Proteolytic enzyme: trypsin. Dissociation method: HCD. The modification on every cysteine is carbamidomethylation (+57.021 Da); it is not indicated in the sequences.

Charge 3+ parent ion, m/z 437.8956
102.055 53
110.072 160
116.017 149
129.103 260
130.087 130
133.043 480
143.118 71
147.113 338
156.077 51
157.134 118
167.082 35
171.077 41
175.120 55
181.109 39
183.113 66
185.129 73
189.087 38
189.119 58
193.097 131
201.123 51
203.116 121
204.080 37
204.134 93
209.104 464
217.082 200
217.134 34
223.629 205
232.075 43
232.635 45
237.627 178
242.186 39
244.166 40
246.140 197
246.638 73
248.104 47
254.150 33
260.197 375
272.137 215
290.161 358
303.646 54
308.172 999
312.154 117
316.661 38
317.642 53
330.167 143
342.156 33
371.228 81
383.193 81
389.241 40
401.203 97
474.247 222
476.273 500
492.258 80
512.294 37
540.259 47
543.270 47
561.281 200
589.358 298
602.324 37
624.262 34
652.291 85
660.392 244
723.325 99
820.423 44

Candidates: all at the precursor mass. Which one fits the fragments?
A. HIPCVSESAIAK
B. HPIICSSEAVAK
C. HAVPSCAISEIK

Option C, HAVPSCAISEIK. Count of matched b and y ions: 1 for A, 1 for B and 13 for C.

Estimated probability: 99%
Annotated peaks: 102.055 = immonium E, 110.072 = immonium H, 129.103 = y1-H2O, 130.087 = y1-NH3, 133.043 = immonium C(cam), 147.113 = y1, 157.134 = int. AI-CO, 181.109 = a2, 183.113 = int. IS-H2O, 185.129 = int. AI, 189.087 = int. SE-CO, 201.123 = int. IS, 203.116 = b4++, 204.080 = int. CA-CO, 209.104 = b2, 217.082 = int. SE, 232.075 = int. CA, 237.627 = b5-H2O++, 242.186 = y2-H2O, 260.197 = y2, 290.161 = b3-H2O, 308.172 = b3, 312.154 = int. ISE-H2O, 317.642 = b6-H2O++, 330.167 = int. ISE, 371.228 = y3-H2O, 389.241 = y3, 401.203 = int. AISE, 474.247 = b5-H2O, 476.273 = y4, 492.258 = b5, 589.358 = y5, 652.291 = b6, 660.392 = y6, 723.325 = b7, 820.423 = y7